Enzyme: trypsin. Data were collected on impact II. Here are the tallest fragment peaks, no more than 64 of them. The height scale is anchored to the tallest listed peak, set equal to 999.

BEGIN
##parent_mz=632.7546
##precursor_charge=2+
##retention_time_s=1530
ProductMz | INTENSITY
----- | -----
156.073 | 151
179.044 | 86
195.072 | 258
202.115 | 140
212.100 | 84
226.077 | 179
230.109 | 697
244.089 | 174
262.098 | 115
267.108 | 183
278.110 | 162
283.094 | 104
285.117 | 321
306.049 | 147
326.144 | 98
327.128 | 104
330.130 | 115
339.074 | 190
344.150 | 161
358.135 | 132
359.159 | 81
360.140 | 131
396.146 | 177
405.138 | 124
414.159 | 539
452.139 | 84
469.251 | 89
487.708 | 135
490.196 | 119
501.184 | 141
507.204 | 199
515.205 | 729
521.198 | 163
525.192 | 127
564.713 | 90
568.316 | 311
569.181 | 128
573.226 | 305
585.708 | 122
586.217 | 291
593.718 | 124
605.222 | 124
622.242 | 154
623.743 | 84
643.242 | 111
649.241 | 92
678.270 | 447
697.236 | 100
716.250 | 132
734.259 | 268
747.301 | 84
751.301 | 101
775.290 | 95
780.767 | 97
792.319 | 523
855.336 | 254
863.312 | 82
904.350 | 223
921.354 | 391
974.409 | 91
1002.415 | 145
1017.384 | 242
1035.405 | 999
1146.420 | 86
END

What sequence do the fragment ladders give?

From precursor m/z 632.7546 and charge 2+, the neutral mass comes to 1263.495 Da.

y ladder as read from the C-terminus, with water plus a proton (19.018) as the base:
y2 285.117: +266.099 = a gap, perhaps E + H
y3 414.159: +129.042 = E
y4 515.205: +101.046 = T
y5 678.270: +163.065 = Y
y6 792.319: +114.049 = N
y7 921.354: +129.035 = E
y8 1035.405: +114.051 = N
Beyond the last y ion, up to the whole peptide (MH+): 229.10 = a gap, perhaps Q + T

Reading from the N-terminal end, the b series starts at a proton (1.007):
b2 230.109: +229.102 = a gap, perhaps Q + T
b3 344.150: +114.041 = N

So far the sequence reads [229.102 Da]NENYTE[266.099 Da], with masses in place of the unread parts.

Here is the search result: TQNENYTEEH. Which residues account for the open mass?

The gap of 229.102 is TQ, calculated 229.106.
The gap of 266.099 is EH, calculated 266.102.
Its calculated mass is 1263.500 Da, and the precursor gives 1263.495.

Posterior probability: 99%
Peak assignments: 202.115 = a2; 212.100 = b2-18; 230.109 = b2; 244.089 = internal-NE; 267.108 = y2-18; 278.110 = internal-NY; 285.117 = y2; 326.144 = b3-18; 327.128 = b3-17; 344.150 = b3; 358.135 = internal-NEN; 360.140 = internal-TEE; 396.146 = y3-18; 414.159 = y3; 515.205 = y4; 521.198 = internal-NENY; 573.226 = y9-18^2; 623.743 = parent-18^2; 678.270 = y5; 775.290 = y6-17; 792.319 = y6; 921.354 = y7; 1017.384 = y8-18; 1035.405 = y8; 1146.420 = y9-17